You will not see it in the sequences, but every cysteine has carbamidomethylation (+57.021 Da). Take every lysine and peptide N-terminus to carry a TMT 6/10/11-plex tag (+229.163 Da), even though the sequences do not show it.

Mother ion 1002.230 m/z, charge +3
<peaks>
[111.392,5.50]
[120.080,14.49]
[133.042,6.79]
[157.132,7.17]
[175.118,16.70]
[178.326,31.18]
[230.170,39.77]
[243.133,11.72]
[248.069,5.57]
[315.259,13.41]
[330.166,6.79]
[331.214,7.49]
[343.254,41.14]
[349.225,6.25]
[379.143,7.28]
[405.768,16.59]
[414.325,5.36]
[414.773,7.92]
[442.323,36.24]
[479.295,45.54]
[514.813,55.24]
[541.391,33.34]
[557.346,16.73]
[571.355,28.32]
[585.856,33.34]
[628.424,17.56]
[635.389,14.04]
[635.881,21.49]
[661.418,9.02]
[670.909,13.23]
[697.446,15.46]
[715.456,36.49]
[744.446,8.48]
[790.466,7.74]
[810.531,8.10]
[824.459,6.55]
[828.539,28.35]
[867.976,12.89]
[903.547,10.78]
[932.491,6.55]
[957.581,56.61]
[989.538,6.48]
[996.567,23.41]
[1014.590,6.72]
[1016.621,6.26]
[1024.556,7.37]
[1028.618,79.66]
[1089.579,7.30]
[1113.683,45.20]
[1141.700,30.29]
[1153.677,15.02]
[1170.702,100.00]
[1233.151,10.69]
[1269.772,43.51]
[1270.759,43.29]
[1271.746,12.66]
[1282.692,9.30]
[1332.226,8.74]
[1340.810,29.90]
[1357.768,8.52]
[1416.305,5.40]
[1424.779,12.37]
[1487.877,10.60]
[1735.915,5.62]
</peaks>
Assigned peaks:
y1 +R 175.118
y3 +KE 661.418
y3 2+ 331.214
y4 +E 790.466
y5 +I 903.547
y6 +I 1016.621
y7 +P 1113.683
y7 2+ 557.346
y8 +G 1170.702
y8 2+ 585.856
y9 +V 1269.772
y9 2+ 635.389
y10 +A 1340.810
y10 2+ 670.909
y11 +F 1487.877
y11 2+ 744.446
y12 2+ +C 824.459
y13 2+ +S 867.976
y14 2+ +E 932.491
y16 2+ +AL 1024.556
b1 +L 343.254
b2 +V 442.323
b3 +V 541.391
b4 +S 628.424
b5 +S 715.456
b6 +L 828.539
b7 +E 957.581
b8 +A 1028.618
b9 +L 1141.700
b11 +ES 1357.768
b14 +CFA 1735.915
y8-NH3 1153.677
b5-H2O 697.446
b6-H2O 810.531
a1 315.259
a2 414.325
int LE 243.133
int SC 248.069
int SLE 330.166
int CFA 379.143
F immonium 120.080
C(cam) immonium 133.042
cleaved tag 230.170
Best candidate: LVVSSLEALESCFAVGPIIEKER (0.99)
Mods: only the fixed ones | Elemental formula: C129[13C]8H228N30[15N]2O40S | Protein match: E3 ubiquitin-protein ligase UBR4 (UBR4, Q5T4S7) | Protein positions: 2478-2500 | Observed mass: 3003.668 Da | Order not shown by the fragments: K21-E22

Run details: Sample origin: Homo sapiens. Experimental condition: material: cultured cells. Protease: trypsin. Mass spectrometer: Orbitrap Fusion Lumos. Fragmentation method: HCD.